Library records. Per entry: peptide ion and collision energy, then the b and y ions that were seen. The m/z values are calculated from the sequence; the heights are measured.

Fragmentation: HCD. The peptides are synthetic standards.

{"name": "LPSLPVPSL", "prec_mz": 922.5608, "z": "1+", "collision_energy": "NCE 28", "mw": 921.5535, "mz_array": [809.477, 791.466, 704.434, 625.392, 607.381, 512.308, 508.313, 415.255, 411.260, 316.187, 298.176, 211.144], "intensity_array": [80, 50, 20, 80, 999, 500, 120, 20, 250, 949, 250, 50], "assignment": ["y8", "b8", "b7", "y6", "b6", "y5", "b5", "y4", "b4", "y3", "b3", "b2"]}

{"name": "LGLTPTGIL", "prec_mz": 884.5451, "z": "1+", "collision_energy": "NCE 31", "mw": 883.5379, "mz_array": [753.451, 640.366, 601.356, 583.345, 500.308, 482.297, 403.255, 385.245, 302.207, 284.197, 245.186, 171.113], "intensity_array": [100, 100, 150, 60, 999, 150, 40, 140, 30, 80, 20, 90], "assignment": ["b8", "b7", "y6", "b6", "y5", "b5", "y4", "b4", "y3", "b3", "y2", "b2"]}

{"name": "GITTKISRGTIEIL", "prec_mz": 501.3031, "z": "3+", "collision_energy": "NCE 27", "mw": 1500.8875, "mz_array": [1257.716, 857.520, 685.904, 666.398, 629.362, 615.874, 614.387, 565.351, 564.840, 508.298, 373.208, 272.160, 245.186, 171.113, 132.102], "intensity_array": [50, 10, 290, 40, 999, 40, 20, 50, 70, 30, 10, 30, 90, 60, 420], "assignment": ["b12", "b8", "b13^2", "y12^2", "b12^2", "y11^2", "b6", "y10^2", "b11^2", "b10^2", "b4", "b3", "y2", "b2", "y1"]}

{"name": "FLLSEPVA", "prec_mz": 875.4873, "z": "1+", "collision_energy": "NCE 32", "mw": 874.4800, "mz_array": [687.371, 590.318, 461.276, 415.219, 374.244, 286.176, 261.160, 189.123], "intensity_array": [10, 40, 80, 40, 150, 999, 729, 110], "assignment": ["b6", "b5", "b4", "y4", "b3", "y3", "b2", "y2"]}

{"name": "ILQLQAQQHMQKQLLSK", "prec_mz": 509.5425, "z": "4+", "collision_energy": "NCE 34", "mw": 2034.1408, "mz_array": [1439.779, 1112.625, 975.566, 844.525, 840.964, 784.422, 720.393, 716.466, 684.874, 641.359, 630.352, 620.845, 596.377, 588.372, 556.816, 523.284, 488.286, 480.598, 460.313, 358.737, 355.234, 347.229, 234.145, 227.175, 147.113], "intensity_array": [30, 120, 160, 110, 380, 330, 999, 130, 130, 40, 110, 120, 200, 120, 330, 50, 80, 50, 180, 60, 260, 270, 629, 430, 420], "assignment": ["y12", "y9", "y8", "y7", "y14^2", "y13^2", "y12^2", "y6", "y11^2", "y16^3", "b16^3", "y10^2", "b5", "y5", "y9^2", "y13^3", "y8^2", "y12^3", "y4", "y6^2", "b3", "y3", "y2", "b2", "y1"]}

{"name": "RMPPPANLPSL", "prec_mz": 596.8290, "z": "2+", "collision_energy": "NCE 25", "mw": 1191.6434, "mz_array": [1061.556, 905.509, 877.471, 764.387, 650.344, 579.307, 531.282, 487.766, 439.239, 429.271, 385.202, 382.697, 316.187, 288.149, 219.134, 132.102], "intensity_array": [40, 90, 999, 240, 50, 20, 70, 60, 200, 60, 20, 80, 849, 100, 30, 50], "assignment": ["b10", "y9", "b8", "b7", "b6", "b5", "b10^2", "b9^2", "b8^2", "y4", "b3", "b7^2", "y3", "b2", "y2", "y1"]}

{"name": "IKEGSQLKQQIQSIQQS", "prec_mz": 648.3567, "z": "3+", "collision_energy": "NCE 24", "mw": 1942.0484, "mz_array": [1468.812, 1253.721, 1140.637, 1012.579, 919.510, 884.520, 855.481, 791.452, 756.425, 734.910, 691.394, 690.342, 643.341, 627.364, 570.822, 562.283, 506.793, 442.764, 371.229, 362.167, 242.186, 234.108, 106.050], "intensity_array": [10, 20, 20, 20, 140, 20, 999, 859, 70, 450, 320, 30, 60, 230, 100, 30, 20, 20, 20, 100, 60, 350, 70], "assignment": ["b13", "b11", "b10", "b9", "b16^2", "b8", "b15^2", "b14^2", "b7", "b13^2", "b12^2", "y6", "b6", "b11^2", "b10^2", "y5", "b9^2", "b8^2", "b3", "y3", "b2", "y2", "y1"]}

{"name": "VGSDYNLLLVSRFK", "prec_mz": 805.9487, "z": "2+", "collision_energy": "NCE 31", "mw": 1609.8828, "mz_array": [1511.822, 1454.800, 1367.768, 1317.716, 1252.741, 1089.678, 1074.583, 975.635, 862.551, 756.414, 749.467, 749.346, 727.904, 684.388, 659.362, 636.383, 636.262, 626.874, 545.343, 537.314, 522.219, 488.321, 450.282, 359.156, 294.181, 244.129, 157.097, 147.113], "intensity_array": [40, 30, 60, 40, 150, 440, 40, 350, 969, 310, 999, 130, 200, 110, 20, 699, 100, 230, 20, 679, 80, 10, 110, 200, 110, 60, 90, 60], "assignment": ["y13", "y12", "y11", "b12", "y10", "y9", "b10", "y8", "y7", "y13^2", "y6", "b7", "y12^2", "y11^2", "b12^2", "y5", "b6", "y10^2", "y9^2", "y4", "b5", "y8^2", "y3", "b4", "y2", "b3", "b2", "y1"]}

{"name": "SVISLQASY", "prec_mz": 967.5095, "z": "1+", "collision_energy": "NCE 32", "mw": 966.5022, "mz_array": [699.404, 628.366, 581.293, 500.308, 468.209, 387.224, 340.150, 300.192, 269.113, 187.108, 182.081], "intensity_array": [123, 53, 18, 123, 105, 701, 53, 543, 315, 999, 175], "assignment": ["b7", "b6", "y5", "b5", "y4", "b4", "y3", "b3", "y2", "b2", "y1"]}

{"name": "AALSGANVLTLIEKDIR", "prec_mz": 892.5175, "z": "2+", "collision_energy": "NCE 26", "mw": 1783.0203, "mz_array": [1609.916, 1528.869, 1496.832, 1441.837, 1384.816, 1313.779, 1253.710, 1199.736, 1124.667, 1100.667, 1011.583, 987.583, 898.499, 886.536, 856.999, 821.480, 797.452, 773.452, 764.938, 721.422, 692.912, 684.367, 660.367, 657.393, 585.299, 531.325, 471.256, 403.230, 400.219, 343.198, 288.203, 256.166, 175.119, 143.081], "intensity_array": [20, 70, 400, 100, 40, 180, 20, 140, 20, 519, 60, 350, 60, 160, 60, 270, 80, 200, 380, 150, 20, 250, 230, 70, 80, 110, 100, 110, 20, 70, 999, 70, 80, 10], "assignment": ["b16", "y14", "b15", "y13", "y12", "y11", "b13", "y10", "b12", "y9", "b11", "y8", "b10", "y7", "y16^2", "y15^2", "b9", "y6", "y14^2", "y13^2", "y12^2", "b8", "y5", "y11^2", "b7", "y4", "b6", "y3", "b5", "b4", "y2", "b3", "y1", "b2"]}

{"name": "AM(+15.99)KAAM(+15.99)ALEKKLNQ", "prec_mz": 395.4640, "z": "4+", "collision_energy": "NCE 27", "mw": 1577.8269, "mz_array": [949.448, 943.557, 872.520, 820.406, 759.436, 707.321, 680.884, 659.865, 636.284, 630.393, 616.837, 603.323, 581.318, 545.800, 503.271, 502.298, 489.249, 478.260, 475.228, 472.282, 454.259, 440.246, 436.764, 418.212, 410.706, 402.551, 387.881, 380.222, 374.203, 364.202, 354.164, 347.175, 318.646, 315.700, 315.191, 261.119, 245.128, 219.080, 209.610, 147.076], "intensity_array": [40, 30, 30, 30, 200, 200, 40, 80, 190, 170, 430, 50, 190, 200, 999, 200, 280, 100, 30, 430, 430, 110, 200, 230, 70, 30, 40, 150, 30, 100, 350, 100, 290, 120, 10, 180, 70, 290, 60, 919], "assignment": ["b9", "y8", "y7", "b8", "y6", "b7", "y12^2", "b12^2", "b6", "y5", "y11^2", "b11^2", "y10^2", "y9^2", "y13^3", "y4", "b5", "b13^3", "b9^2", "y8^2", "y12^3", "b12^3", "y7^2", "b4", "b8^2", "b11^3", "y10^3", "y6^2", "y3", "y9^3", "b7^2", "b3", "b6^2", "y5^2", "y8^3", "y2", "b5^2", "b2", "b4^2", "y1"]}

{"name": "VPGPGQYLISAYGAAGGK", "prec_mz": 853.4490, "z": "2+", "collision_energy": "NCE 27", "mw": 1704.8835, "mz_array": [1509.770, 1452.748, 1445.742, 1374.705, 1355.695, 1298.674, 1246.647, 1170.615, 1083.583, 1012.546, 1007.552, 925.514, 894.468, 812.430, 803.915, 781.384, 755.388, 726.878, 699.346, 694.352, 623.315, 536.283, 460.251, 408.224, 403.230, 332.193, 261.156, 254.150, 204.134, 197.128, 147.113], "intensity_array": [100, 20, 20, 20, 20, 20, 20, 100, 40, 10, 110, 60, 140, 50, 999, 200, 160, 140, 40, 50, 70, 40, 90, 10, 30, 100, 130, 20, 50, 50, 30], "assignment": ["y16", "y15", "b15", "b14", "y14", "y13", "b12", "y12", "b11", "b10", "y11", "b9", "y10", "b8", "y17^2", "y9", "y16^2", "y15^2", "b7", "y8", "y7", "b6", "y6", "b5", "y5", "y4", "y3", "b3", "y2", "b2", "y1"]}

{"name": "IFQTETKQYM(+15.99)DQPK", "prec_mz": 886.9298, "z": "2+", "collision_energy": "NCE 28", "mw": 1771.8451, "mz_array": [1529.694, 1401.635, 1384.641, 1283.594, 1154.551, 1053.503, 976.510, 925.408, 830.388, 797.350, 756.854, 692.824, 389.218, 372.224, 261.160, 244.166], "intensity_array": [125, 250, 250, 250, 375, 250, 125, 375, 500, 250, 624, 250, 250, 375, 250, 999], "assignment": ["b12", "b11", "y11", "y10", "y9", "y8", "b8", "y7", "y13^2", "y6", "y12^2", "y11^2", "b3", "y3", "b2", "y2"]}

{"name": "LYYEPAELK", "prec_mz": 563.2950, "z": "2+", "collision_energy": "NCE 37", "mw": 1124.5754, "mz_array": [1012.499, 849.435, 686.372, 557.329, 460.277, 440.218, 389.239, 279.168, 277.155, 260.197, 147.113], "intensity_array": [70, 280, 100, 999, 70, 10, 90, 20, 230, 190, 70], "assignment": ["y8", "y7", "y6", "y5", "y4", "b3", "y3", "y5^2", "b2", "y2", "y1"]}